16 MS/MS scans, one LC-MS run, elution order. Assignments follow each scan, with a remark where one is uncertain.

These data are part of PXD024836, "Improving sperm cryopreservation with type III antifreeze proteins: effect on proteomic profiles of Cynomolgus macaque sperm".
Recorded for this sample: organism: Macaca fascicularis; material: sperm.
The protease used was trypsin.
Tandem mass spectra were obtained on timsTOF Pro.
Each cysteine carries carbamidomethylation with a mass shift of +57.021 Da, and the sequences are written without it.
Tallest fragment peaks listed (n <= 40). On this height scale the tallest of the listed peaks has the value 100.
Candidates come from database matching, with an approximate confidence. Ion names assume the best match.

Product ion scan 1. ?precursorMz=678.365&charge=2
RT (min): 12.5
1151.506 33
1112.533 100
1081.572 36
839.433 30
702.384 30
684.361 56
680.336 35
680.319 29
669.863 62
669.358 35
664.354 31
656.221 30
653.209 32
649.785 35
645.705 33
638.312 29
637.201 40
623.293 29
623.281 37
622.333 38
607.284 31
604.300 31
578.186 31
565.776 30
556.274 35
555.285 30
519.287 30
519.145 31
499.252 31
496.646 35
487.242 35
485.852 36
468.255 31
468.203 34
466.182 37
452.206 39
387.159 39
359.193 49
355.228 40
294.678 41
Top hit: no peptide assigned

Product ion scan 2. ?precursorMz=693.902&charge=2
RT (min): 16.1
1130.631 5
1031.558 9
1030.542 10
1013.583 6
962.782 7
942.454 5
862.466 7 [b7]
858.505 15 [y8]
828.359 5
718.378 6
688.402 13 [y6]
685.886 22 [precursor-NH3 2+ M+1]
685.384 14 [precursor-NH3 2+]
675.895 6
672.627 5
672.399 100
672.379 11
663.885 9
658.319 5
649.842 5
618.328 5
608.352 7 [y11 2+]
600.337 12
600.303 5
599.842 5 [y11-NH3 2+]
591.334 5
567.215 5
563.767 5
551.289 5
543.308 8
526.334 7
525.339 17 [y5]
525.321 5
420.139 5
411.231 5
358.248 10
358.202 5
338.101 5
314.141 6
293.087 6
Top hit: K(carb)QTKGLYPAPLK
Certainty: 0.25
Other contenders: KQTK(carb)GLYPAPLK - 0.10; other - 0.65
These differ only in where the modification sits.

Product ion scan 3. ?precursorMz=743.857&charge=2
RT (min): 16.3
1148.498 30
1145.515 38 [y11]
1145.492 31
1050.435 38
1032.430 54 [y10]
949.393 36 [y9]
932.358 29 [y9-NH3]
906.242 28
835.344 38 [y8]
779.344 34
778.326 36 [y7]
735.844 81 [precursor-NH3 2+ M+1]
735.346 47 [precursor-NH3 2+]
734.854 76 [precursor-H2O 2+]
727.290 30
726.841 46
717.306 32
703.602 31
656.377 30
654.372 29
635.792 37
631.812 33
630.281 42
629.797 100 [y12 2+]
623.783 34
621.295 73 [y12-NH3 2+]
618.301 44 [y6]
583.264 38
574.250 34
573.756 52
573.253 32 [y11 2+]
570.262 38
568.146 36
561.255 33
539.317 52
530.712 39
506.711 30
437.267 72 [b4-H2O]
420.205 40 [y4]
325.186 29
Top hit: EVILT(-h2o)NGCPTGESK
Certainty: 0.90
Other contenders: none close
Calculated monoisotopic mass: 1485.7133 Da; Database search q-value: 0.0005

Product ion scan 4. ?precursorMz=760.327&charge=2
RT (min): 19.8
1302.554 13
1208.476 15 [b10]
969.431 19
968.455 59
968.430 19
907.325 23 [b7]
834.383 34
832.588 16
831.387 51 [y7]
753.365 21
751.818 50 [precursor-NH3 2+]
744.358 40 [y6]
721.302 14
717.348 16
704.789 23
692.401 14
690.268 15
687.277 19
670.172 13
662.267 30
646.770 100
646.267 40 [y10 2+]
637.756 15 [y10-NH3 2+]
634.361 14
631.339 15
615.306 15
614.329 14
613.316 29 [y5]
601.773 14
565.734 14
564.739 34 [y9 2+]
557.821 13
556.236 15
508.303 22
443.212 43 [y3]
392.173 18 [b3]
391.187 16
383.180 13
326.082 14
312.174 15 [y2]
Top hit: LDYCHSMGIMHR
Certainty: 0.99
Other contenders: none close
Calculated monoisotopic mass: 1518.6530 Da; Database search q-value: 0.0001

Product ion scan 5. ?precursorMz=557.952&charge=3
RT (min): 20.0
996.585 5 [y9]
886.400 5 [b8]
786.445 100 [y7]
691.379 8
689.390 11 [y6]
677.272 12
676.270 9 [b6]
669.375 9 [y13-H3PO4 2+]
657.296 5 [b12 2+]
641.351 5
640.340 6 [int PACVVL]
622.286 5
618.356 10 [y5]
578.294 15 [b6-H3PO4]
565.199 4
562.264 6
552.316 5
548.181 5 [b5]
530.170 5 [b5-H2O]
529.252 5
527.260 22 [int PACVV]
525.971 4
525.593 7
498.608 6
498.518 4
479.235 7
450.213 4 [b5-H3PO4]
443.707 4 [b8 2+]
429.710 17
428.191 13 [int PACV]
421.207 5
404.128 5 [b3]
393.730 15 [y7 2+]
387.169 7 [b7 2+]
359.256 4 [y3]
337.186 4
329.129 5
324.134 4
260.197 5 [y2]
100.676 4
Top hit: VHS(ph)SGKPIPACVVLK
Certainty: 0.90
Other contenders: VHSS(ph)GKPIPACVVLK - 0.05
These differ only in where the modification sits.
Calculated monoisotopic mass: 1670.8579 Da; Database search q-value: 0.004

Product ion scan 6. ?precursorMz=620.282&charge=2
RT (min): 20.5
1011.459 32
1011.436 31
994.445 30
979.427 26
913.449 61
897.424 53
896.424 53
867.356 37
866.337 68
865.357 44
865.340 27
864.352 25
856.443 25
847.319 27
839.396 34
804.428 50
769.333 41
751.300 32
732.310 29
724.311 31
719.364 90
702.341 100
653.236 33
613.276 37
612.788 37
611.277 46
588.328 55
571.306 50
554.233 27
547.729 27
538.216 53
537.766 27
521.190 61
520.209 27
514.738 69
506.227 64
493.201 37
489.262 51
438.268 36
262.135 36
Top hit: none found

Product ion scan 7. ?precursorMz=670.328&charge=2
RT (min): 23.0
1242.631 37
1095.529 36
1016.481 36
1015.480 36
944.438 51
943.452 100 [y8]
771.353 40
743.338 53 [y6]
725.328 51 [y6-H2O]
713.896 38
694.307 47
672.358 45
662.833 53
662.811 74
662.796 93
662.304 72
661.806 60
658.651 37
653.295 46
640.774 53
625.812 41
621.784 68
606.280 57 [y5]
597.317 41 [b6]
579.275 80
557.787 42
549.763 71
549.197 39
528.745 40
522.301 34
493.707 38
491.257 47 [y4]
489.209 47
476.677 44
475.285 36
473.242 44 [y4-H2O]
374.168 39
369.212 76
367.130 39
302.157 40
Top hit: PEGLSIHDGTWK
Certainty: 0.90
Other contenders: none close
Calculated monoisotopic mass: 1338.6568 Da; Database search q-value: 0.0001

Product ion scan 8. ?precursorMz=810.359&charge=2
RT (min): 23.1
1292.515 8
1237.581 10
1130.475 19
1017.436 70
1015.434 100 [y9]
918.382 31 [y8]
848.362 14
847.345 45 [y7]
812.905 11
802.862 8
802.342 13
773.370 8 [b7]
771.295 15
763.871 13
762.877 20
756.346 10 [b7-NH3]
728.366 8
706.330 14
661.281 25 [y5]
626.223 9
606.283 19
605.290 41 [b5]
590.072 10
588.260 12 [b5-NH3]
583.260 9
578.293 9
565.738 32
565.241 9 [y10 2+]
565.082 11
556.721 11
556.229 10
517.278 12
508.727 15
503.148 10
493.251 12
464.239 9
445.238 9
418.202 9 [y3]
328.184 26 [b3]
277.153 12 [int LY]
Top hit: VDLYNPAGQ(deam)QDQDR
Certainty: 0.95
Other contenders: none close
Calculated monoisotopic mass: 1618.7223 Da; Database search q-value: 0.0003

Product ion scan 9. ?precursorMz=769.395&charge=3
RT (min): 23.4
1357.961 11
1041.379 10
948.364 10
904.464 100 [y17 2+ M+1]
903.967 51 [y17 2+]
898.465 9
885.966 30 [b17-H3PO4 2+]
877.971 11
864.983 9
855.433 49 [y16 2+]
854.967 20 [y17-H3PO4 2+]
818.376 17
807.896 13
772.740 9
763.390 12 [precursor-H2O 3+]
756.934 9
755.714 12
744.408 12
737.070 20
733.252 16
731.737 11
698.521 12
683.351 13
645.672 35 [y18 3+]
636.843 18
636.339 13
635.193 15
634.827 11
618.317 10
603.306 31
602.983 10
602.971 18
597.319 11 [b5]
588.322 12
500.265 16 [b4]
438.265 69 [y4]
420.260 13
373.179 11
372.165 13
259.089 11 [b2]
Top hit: EEIKPPPPPSPPPRPAT(ph)PPPK
Certainty: 0.35
Other contenders: EEIKPPPPPS(ph)PPPRPATPPPK - 0.20; other - 0.45
These differ only in where the modification sits.

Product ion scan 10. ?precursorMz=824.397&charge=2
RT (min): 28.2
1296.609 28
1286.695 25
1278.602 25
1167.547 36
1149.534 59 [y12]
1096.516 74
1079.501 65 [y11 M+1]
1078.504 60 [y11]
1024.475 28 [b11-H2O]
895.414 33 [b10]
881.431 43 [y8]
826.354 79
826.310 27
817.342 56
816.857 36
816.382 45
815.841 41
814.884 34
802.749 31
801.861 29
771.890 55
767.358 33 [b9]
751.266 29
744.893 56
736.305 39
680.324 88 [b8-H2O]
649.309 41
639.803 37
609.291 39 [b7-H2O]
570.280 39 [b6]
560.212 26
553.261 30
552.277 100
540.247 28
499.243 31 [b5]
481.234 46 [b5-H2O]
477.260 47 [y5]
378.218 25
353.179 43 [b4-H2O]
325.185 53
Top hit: ADALQAGAS(-h2o)QFETSAAK
Certainty: 0.45
Other contenders: AD(-h2o)ALQAGASQFETSAAK - 0.30; other - 0.25
These differ only in where the modification sits.

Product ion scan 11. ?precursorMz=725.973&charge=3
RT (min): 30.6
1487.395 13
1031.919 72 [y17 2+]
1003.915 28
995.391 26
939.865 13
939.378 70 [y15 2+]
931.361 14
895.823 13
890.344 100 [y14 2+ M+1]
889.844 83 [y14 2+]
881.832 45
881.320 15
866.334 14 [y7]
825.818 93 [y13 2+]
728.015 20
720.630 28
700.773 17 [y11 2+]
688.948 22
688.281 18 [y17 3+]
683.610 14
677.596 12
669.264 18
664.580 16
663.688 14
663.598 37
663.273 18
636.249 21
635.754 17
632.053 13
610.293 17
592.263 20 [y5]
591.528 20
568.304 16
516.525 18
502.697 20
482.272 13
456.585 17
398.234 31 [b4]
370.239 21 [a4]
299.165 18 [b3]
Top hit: IGQVQSYMEHHCNNSTDR
Certainty: 0.90
Other contenders: none close
Calculated monoisotopic mass: 2174.9222 Da; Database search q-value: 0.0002

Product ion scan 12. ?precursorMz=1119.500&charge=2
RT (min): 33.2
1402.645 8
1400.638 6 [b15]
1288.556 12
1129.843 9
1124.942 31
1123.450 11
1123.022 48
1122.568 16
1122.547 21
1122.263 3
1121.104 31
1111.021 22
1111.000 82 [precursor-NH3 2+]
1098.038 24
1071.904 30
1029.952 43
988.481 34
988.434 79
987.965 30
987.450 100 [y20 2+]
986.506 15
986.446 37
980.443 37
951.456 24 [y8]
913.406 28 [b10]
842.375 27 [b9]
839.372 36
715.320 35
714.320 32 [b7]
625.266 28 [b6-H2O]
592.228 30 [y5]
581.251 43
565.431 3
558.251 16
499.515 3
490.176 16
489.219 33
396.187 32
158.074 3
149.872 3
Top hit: YTPSGHAGAAASESLFVSN(deam)HAY
Certainty: 0.70
Other contenders: other - 0.30

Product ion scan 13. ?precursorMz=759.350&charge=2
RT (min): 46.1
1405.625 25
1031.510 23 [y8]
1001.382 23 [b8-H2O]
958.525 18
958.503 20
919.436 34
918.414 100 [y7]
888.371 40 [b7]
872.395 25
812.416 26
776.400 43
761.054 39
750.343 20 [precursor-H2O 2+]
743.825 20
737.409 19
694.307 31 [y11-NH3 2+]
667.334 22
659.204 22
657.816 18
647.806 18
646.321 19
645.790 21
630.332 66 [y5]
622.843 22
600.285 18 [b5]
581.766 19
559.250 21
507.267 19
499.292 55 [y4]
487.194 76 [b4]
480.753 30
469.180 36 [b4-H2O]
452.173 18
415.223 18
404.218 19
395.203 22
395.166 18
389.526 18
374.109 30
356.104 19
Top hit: LDEELCQMLT(-h2o)QR
Certainty: 0.30
Other contenders: other - 0.70

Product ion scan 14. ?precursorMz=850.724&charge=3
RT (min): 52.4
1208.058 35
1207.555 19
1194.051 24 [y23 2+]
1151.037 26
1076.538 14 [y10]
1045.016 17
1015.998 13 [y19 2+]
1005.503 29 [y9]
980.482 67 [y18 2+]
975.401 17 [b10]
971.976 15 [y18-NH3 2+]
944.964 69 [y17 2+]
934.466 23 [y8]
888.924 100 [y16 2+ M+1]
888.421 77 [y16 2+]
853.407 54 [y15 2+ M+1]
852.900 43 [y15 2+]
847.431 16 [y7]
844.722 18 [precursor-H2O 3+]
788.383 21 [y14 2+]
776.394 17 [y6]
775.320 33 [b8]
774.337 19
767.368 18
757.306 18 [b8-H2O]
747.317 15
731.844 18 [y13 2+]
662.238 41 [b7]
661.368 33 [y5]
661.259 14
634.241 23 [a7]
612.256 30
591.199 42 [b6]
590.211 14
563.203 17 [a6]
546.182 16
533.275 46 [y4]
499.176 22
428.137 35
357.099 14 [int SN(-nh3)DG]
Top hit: YSN(-nh3)DGAALAELEEQAASADKPNFR
Certainty: 0.70
Other contenders: other - 0.30

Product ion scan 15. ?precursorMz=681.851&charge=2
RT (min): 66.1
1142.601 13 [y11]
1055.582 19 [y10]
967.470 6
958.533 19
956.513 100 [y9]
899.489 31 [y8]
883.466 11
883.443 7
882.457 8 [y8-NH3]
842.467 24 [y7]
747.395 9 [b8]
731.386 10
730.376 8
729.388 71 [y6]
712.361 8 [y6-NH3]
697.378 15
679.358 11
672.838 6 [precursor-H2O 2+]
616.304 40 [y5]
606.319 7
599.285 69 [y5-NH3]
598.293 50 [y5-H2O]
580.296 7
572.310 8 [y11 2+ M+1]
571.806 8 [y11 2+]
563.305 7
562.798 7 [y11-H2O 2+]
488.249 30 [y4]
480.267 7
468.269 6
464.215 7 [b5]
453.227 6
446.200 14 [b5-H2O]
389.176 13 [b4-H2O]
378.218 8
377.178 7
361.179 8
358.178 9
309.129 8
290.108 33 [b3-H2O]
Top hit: GYSVGGLLQE(-h2o)VMK
Certainty: 0.85
Other contenders: other - 0.15
Calculated monoisotopic mass: 1361.7013 Da; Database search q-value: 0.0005

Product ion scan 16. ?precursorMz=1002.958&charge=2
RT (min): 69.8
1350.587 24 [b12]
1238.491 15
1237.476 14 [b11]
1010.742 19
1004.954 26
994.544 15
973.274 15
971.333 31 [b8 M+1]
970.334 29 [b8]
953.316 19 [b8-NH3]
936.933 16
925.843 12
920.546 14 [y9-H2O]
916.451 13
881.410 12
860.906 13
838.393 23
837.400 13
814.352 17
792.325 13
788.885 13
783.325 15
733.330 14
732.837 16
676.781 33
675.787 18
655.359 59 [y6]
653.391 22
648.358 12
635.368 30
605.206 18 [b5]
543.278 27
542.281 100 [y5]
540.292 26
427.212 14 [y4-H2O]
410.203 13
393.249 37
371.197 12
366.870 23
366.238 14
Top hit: NAVCCYN(deam)SPAVILPISEP
Certainty: 0.55
Other contenders: N(deam)AVCCYNSPAVILPISEP - 0.15; other - 0.30
These differ only in where the modification sits.